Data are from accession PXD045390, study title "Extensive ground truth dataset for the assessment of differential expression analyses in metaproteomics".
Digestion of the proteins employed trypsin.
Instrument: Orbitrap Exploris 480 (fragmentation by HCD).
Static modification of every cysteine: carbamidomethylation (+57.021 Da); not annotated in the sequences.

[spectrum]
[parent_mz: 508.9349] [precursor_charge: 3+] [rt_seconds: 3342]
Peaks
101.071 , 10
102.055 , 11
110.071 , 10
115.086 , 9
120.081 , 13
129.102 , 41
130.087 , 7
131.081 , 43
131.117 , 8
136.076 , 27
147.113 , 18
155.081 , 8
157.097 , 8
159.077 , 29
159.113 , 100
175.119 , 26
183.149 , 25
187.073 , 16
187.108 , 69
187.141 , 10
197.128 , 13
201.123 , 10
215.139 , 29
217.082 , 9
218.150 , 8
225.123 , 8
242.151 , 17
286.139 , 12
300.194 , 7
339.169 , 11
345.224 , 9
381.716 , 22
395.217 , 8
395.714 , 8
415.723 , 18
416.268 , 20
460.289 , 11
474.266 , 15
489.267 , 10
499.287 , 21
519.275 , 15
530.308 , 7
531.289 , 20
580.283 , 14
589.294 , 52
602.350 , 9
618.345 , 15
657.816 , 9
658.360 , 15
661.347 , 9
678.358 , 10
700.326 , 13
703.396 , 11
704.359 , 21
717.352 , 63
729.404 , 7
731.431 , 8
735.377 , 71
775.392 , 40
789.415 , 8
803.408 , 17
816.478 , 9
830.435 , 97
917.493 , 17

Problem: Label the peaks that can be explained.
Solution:
y1 +R: 175.12
y4 +GLA: 416.27
y5 +D: 531.29
y6 +F: 678.36
y7 +G: 735.38
b2 +AD: 187.07
b5 +HKQ: 580.28
b6^2+ +P: 339.17
b7^2+ +I: 395.71
y8-H2O^2+: 415.72
y12-NH3^2+: 661.35
a2: 159.08
int GLA: 242.15
int DGL: 286.14
imm. Q: 101.07
imm. H: 110.07
imm. F: 120.08

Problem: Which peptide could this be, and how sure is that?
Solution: ADHKQPIGFDGLAR
Conf.: 0.99
Probable second peptide in the scan: QALTLAAEAK, charge 2, m/z 508.29; its peaks: y1 147.11, y2 218.15, y5 489.27, y6 602.35, y7 703.40, y8 816.48